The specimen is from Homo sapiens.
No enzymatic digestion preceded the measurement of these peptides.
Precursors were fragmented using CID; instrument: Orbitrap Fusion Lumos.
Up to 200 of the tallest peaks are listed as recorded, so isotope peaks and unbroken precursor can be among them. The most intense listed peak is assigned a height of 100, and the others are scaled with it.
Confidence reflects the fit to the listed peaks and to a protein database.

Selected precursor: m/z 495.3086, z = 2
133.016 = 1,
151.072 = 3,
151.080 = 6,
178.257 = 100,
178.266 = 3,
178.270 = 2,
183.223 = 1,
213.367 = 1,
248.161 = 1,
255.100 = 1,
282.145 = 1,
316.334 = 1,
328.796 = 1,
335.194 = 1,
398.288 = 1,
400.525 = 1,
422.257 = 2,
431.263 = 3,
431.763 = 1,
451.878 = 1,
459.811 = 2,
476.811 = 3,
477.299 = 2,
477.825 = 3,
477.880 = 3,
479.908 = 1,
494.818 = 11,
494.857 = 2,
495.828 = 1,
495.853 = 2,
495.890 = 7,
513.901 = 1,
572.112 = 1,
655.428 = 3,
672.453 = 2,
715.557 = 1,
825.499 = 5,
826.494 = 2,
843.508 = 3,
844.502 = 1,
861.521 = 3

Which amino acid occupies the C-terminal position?
That is lysine (K).

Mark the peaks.
248.16 is y2 | 335.19 is y3 | 398.29 is b3 | 422.26 is b8²⁺ | 431.26 is y8²⁺ | 431.76 is y8²⁺ M+1 | 655.43 is b6 | 825.50 is b8-H2O | 843.51 is b8 | 861.52 is y8

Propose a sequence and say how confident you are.
KLRASVSTK (confidence 0.99)